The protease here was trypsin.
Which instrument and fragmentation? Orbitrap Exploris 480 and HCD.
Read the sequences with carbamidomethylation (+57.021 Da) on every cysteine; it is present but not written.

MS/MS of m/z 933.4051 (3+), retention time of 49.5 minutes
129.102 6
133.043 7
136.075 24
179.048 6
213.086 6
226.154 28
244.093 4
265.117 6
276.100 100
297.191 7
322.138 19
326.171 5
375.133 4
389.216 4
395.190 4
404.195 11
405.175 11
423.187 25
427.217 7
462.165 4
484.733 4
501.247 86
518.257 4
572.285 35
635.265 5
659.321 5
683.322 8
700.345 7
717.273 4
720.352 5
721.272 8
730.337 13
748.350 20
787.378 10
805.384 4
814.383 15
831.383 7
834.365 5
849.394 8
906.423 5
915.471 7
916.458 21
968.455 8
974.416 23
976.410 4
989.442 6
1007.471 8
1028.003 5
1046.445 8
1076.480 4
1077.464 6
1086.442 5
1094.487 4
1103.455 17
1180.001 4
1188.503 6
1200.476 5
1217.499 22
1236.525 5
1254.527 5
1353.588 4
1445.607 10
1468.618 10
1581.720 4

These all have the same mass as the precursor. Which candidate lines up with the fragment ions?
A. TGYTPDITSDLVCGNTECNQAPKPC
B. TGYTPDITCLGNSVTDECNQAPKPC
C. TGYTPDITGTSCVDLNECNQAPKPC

C, sequence TGYTPDITGTSCVDLNECNQAPKPC. Count the b and y ions that match: 15 for A, 15 for B and 24 for C.

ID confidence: 99%
Assigned peaks:
| m/z | ion |
|---|---|
| 276.100 | y2+ |
| 501.247 | y4+ |
| 572.285 | y5+ |
| 226.154 | int. PK |
| 423.187 | b4+ |
| 136.075 | Imm-Y |
| 974.416 | y8+ |
| 1217.499 | y10+ |
| 748.350 | b7+ |
| 322.138 | b3+ |
| 1103.455 | y9+ |
| 814.383 | y7+ |
| 730.337 | b7-H2O+ |
| 405.175 | b4-H2O+ |
| 404.195 | y3+ |
| 1468.618 | b14+ |
| 1445.607 | y12+ |
| 683.322 | y6-NH3+ |
| 1007.471 | b10+ |
| 849.394 | b8+ |
| 297.191 | int. APK |
| 700.345 | y6+ |
| 831.383 | b8-H2O+ |
| 133.043 | Imm-C(cam) |
| 427.217 | int. TPDI |
| 213.086 | int. PD |
| 179.048 | y1+ |
| 265.117 | int. YT |
| 989.442 | b10-H2O+ |
| 1188.503 | y21++ |
| 906.423 | b9+ |
| 1200.476 | y10-NH3+ |
| 720.352 | a7+ |
| 635.265 | b6+ |
| 1236.525 | b12-H2O+ |
| 1086.442 | y9-NH3+ |
| 1254.527 | b12+ |
| 326.171 | int. PDI |
| 395.190 | a4+ |
| 1353.588 | b13+ |
| 1180.001 | y21-NH3++ |
| 1076.480 | b11-H2O+ |
| 462.165 | int. SCVD |
| 1581.720 | b15+ |
| 375.133 | int. CVD |
| 244.093 | int. NE |
| 1094.487 | b11+ |